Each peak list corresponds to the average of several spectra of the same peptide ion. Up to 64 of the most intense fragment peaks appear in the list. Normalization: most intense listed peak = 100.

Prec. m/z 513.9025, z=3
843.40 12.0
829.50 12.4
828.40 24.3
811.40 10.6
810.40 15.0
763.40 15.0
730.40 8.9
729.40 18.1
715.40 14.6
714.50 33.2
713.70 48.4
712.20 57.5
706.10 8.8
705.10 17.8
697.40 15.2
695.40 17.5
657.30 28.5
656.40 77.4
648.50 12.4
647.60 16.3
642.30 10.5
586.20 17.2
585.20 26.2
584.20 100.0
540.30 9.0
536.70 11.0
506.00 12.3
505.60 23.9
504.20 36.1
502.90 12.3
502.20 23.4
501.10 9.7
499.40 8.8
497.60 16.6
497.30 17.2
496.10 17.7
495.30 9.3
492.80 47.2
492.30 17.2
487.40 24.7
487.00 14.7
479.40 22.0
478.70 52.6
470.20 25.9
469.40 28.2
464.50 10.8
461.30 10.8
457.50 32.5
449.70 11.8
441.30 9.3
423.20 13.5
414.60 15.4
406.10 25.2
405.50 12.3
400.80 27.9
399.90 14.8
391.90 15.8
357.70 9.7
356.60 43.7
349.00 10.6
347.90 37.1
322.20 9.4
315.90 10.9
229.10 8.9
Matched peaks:
m/z 229.10: b2
m/z 322.20: y2
m/z 356.60: y5 2+ or b6-H2O 2+
m/z 449.70: y7 2+
m/z 478.70: b8 2+
m/z 584.20: y4
m/z 585.20: y4 13C
m/z 642.30: b5
m/z 656.40: y10 2+
m/z 712.20: y5
m/z 713.70: y11 2+
m/z 729.40: b6
m/z 730.40: b6 13C
m/z 828.40: b7
m/z 829.50: b7 13C
Proposed peptide: LDYHISVQDM(ox)M(ox)R (99%)
Mods: oxidation on M10 and oxidation on M11
Formula: C64H102N18O22S2
Calculated mass: 1538.6857 Da
Backbone bonds with an ion: 7 of 11
Source protein: ATP synthase peripheral stalk subunit b, mitochondrial (Atp5pb, P19511)
Residues: 197-208
Taxon: Rattus norvegicus
Residues the ladder does not order: Y3-I5, D9-M10, M11-R12

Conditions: Sampled organism(s): Rattus norvegicus. Fragmentation was carried out by CID. MS2 resolution: low (0.5 m/z tolerance).